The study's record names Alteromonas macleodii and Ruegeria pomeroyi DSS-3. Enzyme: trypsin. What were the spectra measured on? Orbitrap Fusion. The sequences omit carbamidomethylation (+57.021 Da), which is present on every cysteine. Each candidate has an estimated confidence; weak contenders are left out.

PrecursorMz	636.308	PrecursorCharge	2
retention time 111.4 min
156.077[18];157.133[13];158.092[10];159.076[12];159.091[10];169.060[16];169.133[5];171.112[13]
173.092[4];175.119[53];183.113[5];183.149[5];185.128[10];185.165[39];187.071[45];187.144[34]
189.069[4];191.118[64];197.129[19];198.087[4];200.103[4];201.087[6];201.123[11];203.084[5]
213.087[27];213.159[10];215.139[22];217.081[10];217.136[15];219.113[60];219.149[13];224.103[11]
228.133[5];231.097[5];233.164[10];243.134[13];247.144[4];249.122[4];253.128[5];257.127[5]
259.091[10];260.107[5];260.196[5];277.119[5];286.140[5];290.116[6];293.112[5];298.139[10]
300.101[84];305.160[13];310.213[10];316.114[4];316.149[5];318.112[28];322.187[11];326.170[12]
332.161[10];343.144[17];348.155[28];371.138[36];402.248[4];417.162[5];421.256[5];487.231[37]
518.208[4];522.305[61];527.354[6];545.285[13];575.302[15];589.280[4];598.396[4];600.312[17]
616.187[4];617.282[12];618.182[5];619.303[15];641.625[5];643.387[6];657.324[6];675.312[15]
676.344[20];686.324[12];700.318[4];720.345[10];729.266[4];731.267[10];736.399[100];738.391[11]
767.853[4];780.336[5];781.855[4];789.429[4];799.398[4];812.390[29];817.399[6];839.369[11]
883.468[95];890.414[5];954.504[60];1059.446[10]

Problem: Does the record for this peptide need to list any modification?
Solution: Negative.

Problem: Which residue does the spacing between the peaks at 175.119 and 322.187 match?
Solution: Difference 147.068, in line with phenylalanine (F) (residue mass 147.068).

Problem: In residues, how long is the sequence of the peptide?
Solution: Its length is 11 residues.

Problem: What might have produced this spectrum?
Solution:
- EGMAFVDTVFR [0.99]

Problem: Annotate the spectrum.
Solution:
736.40: y6
883.47: y7
300.10: b3-H2O
191.12: internal AF-CO
522.31: y4
954.50: y8
219.11: internal AF
175.12: y1
187.07: b2
371.14: b4-H2O
318.11: b3
169.06: b2-H2O
305.16: y2-NH3
219.15: internal FV-CO
159.08: a2
322.19: y2
201.12: internal TV
298.14: internal VDT-H2O
217.08: internal DT
158.09: y1-NH3
290.12: a3
421.26: y3
203.08: internal MA
316.15: internal VDT
260.11: internal GMA
183.11: internal TV-H2O
247.14: internal FV
189.07: internal GM
518.21: b5-H2O

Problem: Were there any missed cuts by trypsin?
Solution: Missed sites: 0.

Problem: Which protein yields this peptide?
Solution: Glutathione reductase (gor, Q5LTT4, Ruegeria pomeroyi), residues 317 to 327.